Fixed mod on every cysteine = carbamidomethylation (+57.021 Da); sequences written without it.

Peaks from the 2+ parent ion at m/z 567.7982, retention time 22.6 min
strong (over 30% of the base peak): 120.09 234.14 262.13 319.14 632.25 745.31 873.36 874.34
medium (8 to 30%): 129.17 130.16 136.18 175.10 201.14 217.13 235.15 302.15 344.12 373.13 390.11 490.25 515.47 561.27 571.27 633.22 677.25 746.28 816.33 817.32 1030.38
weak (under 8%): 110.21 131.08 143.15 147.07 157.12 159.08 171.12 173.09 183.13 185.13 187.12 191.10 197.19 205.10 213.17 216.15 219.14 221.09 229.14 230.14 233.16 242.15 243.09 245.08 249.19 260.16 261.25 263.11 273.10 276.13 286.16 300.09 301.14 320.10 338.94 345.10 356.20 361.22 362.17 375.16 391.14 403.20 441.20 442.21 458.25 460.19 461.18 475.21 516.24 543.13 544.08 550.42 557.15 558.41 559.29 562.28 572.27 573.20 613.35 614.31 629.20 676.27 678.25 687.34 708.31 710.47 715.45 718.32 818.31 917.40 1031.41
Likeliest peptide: NFGAIAASLDR [confident]
Formula: C49H79N15O16; Monoisotopic mass: 1133.5829 Da; Mass error: -0.9 ppm; From protein: Smrter, isoform G (Smr, M9PGZ8); Taxon: Drosophila melanogaster; Precursor neutral mass: 1133.582 Da
Ion assignments: 120.09: imm. F | 175.10: y(1) | 234.14: a(2) | 245.08: b(2)-NH3 | 262.13: b(2) | 273.10: y(2)-NH3 | 302.15: b(3)-NH3 | 319.14: b(3) | 373.13: b(4)-NH3 | 390.11: b(4) | 391.14: b(4) isotope | 403.20: y(3) | 490.25: y(4) | 561.27: y(5) | 562.28: y(5) isotope | 632.25: y(6) | 633.22: y(6) isotope | 745.31: y(7) | 746.28: y(7) isotope | 816.33: y(8) | 817.32: y(8) isotope | 873.36: y(9) | 874.34: y(9) isotope

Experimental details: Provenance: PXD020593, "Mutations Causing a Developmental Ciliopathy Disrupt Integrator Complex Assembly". Species listed for the study: Drosophila melanogaster and Homo sapiens. Digested with trypsin. Run on Orbitrap Fusion. Fragment masses are of low resolution, good to about 0.5 m/z.